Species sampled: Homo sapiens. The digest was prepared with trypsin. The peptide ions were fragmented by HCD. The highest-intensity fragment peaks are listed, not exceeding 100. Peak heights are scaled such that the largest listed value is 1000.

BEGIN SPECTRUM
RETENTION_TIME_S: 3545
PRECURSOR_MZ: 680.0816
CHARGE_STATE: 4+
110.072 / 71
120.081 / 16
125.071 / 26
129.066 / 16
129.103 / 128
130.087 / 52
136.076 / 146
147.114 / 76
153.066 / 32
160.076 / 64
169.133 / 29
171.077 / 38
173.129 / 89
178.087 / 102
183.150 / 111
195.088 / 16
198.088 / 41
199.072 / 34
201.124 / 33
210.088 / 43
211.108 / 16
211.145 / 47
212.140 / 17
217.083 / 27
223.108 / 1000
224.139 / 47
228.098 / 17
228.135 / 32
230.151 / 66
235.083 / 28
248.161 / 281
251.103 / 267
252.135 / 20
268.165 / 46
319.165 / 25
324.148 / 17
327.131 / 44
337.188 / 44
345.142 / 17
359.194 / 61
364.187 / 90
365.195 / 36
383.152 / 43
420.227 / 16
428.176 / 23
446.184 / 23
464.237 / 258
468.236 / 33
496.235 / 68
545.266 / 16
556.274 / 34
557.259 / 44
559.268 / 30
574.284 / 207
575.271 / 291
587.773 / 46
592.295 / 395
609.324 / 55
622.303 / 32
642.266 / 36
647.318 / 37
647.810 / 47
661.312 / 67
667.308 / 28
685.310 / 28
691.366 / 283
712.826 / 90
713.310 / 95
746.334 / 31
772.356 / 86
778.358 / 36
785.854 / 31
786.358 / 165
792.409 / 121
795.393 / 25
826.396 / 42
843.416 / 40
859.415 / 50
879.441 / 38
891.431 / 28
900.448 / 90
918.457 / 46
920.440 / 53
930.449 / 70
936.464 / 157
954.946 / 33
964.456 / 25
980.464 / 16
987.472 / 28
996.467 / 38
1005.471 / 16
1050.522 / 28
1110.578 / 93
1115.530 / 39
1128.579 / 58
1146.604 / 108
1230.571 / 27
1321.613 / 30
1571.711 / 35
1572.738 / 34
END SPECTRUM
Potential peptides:
#1 SYLMNHLAGQN(deam)HGFPLGSTVQSETK	good
#2 SYLMNHLAGQ(deam)NHGFPLGSTVQSETK	speculative
These differ only in where the modification sits.
PTMs: deamidation on N11
Elemental formula: C118H181N33O39S
Calculated mass: 2716.2915 Da
Error: +2.1 ppm
Source protein: Guanylate-binding protein 6 (GBP6, Q6ZN66)
Annotated peaks under the best match:
147.114  y1 +K
248.161  y2 +T
464.237  y4 +SE
592.295  y5 +Q
691.366  y6 +V
792.409  y7 +T
879.441  y8 +S
936.464  y9 +G
1146.604  y11 +PL
251.103  b2 +SY
364.187  b3 +L
746.334  b6 +MNH
859.415  b7 +L
930.449  b8 +A
987.472  b9 +G
1115.530  b10 +Q
1230.571  b11 +N(deam)
712.826  b13++ +HG
1571.711  b14 +F
786.358  b14++
891.431  b16++ +PL
129.103  y1-H2O
130.087  y1-NH3
230.151  y2-H2O
359.194  y3-H2O
574.284  y5-H2O
575.271  y5-NH3
918.457  y9-H2O
1128.579  y11-H2O
954.946  b18-NH3++
1005.471  b19-NH3++
223.108  a2
129.066  int. AG
173.129  int. TV-CO
183.150  int. PL-CO
195.088  int. HG
199.072  int. SE-H2O
201.124  int. TV
211.145  int. PL
217.083  int. SE
228.135  int. VQ
268.165  int. PLG
327.131  int. QSE-H2O
345.142  int. QSE
365.195  int. NHL
383.152  int. MNH
496.235  int. LMNH
110.072  imm H
120.081  imm F
136.076  imm Y